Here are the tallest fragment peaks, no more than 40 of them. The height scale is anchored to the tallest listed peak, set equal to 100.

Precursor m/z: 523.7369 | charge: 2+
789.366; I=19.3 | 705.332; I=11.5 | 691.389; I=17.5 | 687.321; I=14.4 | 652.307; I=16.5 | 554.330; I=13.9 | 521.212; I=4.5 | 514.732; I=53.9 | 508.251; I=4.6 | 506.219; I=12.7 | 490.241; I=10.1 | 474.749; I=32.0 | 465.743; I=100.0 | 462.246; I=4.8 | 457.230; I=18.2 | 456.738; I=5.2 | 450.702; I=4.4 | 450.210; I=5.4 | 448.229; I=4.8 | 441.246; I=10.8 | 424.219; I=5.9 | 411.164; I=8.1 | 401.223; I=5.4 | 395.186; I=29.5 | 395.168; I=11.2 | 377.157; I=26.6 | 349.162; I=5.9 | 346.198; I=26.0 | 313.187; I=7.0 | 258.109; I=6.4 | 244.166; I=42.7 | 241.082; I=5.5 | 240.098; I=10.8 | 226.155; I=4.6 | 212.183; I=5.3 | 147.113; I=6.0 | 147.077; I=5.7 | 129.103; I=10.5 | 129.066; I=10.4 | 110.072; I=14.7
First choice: EQHLQS(+79.97)PK [confident]
Modifications: phosphorylation on S6
Calculated mass: 1045.4594 Da
Error: -0.1 ppm
Protein: Semaphorin-4A (SEMA4A, Q9H3S1)
Location: 733-740
Neutral mass: 1045.459 Da
Peak identities:
immonium H: 110.072
y1-H2O: 129.103
y1: 147.113
y2-H2O: 226.155
b2-H2O: 240.098
b2-NH3: 241.082
y2: 244.166
b2: 258.109
y3-H3PO4: 313.187
y6-H3PO4++: 346.198
b3-H2O: 377.157
b3: 395.168
y6++: 395.186
y3: 411.164
y4-H3PO4: 441.246
y7-H2O++: 450.210
y7-NH3++: 450.702
prec-H3PO4++: 474.749
b4-H2O: 490.241
b4: 508.251
prec-H2O++: 514.732
y4-H2O: 521.212
y5-H3PO4: 554.330
y5: 652.307
y6-H3PO4: 691.389
b6-H3PO4: 705.332
y6: 789.366

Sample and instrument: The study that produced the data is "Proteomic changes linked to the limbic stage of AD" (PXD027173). Taxon: Homo sapiens. Protease: trypsin. Which instrument and fragmentation? Q Exactive HF and HCD.